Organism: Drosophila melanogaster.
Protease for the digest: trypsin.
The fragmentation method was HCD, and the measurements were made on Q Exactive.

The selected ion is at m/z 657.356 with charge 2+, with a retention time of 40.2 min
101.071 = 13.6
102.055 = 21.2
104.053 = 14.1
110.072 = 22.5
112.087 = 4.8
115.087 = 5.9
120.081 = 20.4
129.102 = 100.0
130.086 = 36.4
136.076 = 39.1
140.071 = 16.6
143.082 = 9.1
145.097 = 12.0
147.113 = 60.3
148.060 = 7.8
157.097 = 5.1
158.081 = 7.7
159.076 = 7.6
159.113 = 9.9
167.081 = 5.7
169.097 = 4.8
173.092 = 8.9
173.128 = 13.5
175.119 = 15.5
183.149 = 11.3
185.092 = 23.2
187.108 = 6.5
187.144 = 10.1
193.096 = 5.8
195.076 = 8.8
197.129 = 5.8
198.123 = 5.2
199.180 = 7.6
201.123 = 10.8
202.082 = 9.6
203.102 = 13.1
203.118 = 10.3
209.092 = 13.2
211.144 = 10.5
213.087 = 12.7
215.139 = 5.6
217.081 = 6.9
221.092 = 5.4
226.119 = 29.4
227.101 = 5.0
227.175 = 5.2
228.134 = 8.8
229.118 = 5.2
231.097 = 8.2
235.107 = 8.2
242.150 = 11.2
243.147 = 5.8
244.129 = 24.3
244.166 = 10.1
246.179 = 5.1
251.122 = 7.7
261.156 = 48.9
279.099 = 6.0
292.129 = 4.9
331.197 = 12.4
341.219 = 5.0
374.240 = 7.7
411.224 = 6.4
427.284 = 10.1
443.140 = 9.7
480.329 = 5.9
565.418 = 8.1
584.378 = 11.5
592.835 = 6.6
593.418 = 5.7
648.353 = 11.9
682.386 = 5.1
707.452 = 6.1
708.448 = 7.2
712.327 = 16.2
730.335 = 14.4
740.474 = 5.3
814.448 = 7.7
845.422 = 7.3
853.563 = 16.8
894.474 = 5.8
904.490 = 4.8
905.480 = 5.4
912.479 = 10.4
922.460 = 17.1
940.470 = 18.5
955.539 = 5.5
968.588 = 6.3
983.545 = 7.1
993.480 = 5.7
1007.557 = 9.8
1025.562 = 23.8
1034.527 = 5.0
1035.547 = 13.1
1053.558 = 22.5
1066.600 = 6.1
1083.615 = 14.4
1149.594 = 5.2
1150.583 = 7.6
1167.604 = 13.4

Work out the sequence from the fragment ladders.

Precursor m/z 657.356 at 2+ works out to 1312.697 Da neutral mass.

Here is the y series, read from the C-terminus and starting from water plus a proton (19.018):
y1 147.113: +128.095 = K
y2 261.156: +114.043 = N
y3 374.240: +113.084 = L/I
y5 584.378: +210.138 = possibly L/I + P (order not shown)
y6 740.474: +156.096 = R
y7 853.563: +113.089 = L/I
y8 968.588: +115.025 = D
y9 1083.615: +115.027 = D
Whole peptide (MH+) minus the last y ion: 230.09 = possibly E + T, or M + V (order not shown)

The b ions, taken from the N-terminus, build up from a proton (1.007):
b2 231.097: +230.090 = possibly E + T, or M + V (order not shown)
b(n) 730.335: +499.238 = a gap (residues unknown)
b(n) 940.470: +210.135 = possibly L/I + P (order not shown)
b(n) 1053.558: +113.088 = L/I
b(n) 1167.604: +114.046 = N
Last b ion to MH+ minus water: 128.09 = K

These singly charged ions give only part of the sequence: {230.090}DDLR{210.135}LNK. L is written for L/I.

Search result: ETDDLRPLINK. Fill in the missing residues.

The gap of 230.090 is ET, calculated 230.090.
The gap of 210.135 is PL, calculated 210.137.
The peptide's calculated mass is 1312.699 Da.

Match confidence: high, 99%
Explained peaks: 102.055 = a1, 112.087 = imm R-NH3, 129.102 = y1-H2O, 130.086 = y1-NH3, 147.113 = y1, 203.102 = a2, 213.087 = b2-H2O, 231.097 = b2, 243.147 = y2-H2O, 244.129 = y2-NH3, 261.156 = y2, 341.219 = int(LIN), 374.240 = y3, 427.284 = y7 2+, 443.140 = b4-H2O, 480.329 = int(LRPL), 584.378 = y5, 592.835 = y10 2+, 648.353 = p-H2O 2+, 712.327 = b6-H2O, 730.335 = b6, 740.474 = y6, 853.563 = y7, 912.479 = a8, 922.460 = b8-H2O, 940.470 = b8, 968.588 = y8, 1025.562 = a9, 1035.547 = b9-H2O, 1053.558 = b9, 1083.615 = y9, 1149.594 = b10-H2O, 1150.583 = b10-NH3, 1167.604 = b10